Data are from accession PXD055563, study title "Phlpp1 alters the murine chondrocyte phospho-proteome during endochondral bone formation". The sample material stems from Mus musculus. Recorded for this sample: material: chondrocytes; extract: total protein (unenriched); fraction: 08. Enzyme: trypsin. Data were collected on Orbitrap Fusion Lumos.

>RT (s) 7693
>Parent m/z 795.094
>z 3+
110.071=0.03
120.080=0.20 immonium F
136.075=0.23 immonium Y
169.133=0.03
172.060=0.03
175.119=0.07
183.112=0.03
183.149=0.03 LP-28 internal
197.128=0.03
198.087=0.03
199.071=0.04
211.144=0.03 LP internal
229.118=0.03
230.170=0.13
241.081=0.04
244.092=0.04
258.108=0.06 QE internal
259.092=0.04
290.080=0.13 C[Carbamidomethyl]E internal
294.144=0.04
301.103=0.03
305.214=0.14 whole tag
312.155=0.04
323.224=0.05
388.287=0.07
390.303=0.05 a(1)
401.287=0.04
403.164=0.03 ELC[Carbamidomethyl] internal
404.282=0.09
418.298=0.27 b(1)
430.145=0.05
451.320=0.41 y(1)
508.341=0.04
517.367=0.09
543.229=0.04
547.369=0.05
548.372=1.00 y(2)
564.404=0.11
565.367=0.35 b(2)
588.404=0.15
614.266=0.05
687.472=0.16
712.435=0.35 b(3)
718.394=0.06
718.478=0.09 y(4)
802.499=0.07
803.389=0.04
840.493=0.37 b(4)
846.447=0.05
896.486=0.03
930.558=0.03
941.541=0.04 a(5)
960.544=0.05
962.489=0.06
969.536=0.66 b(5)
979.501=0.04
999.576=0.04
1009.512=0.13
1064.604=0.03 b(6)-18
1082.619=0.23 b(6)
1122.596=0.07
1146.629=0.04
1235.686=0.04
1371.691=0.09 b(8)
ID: [TMTpro]-IFFQELC[Carbamidomethyl]EYMGLPK[TMTpro]
Reliability: 0.99
Mods: a TMTpro tag on the N-terminus, carbamidomethylation on C7 and a TMTpro tag on K14 | Molecular formula: C99[13C]14H173N19[15N]4O28S2 | Calculated monoisotopic mass: 2382.2613 Da | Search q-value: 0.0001 | Neutral mass: 2382.260 Da | Order not shown by the fragments: C7-E8, Y9-M10, G11-L12
Looks chimeric with: [TMTpro]-VIAVDQSEILYQAMDIIR (3+), giving y(1) 175.119, y(3) 401.287, b(2) 517.367, b(3) 588.404, b(4) 687.472, y(6) 718.394, b(5) 802.499, y(7) 846.447, b(6) 930.558, y(8) 1009.512, y(9) 1122.596, b(8) 1146.629, y(10) 1235.686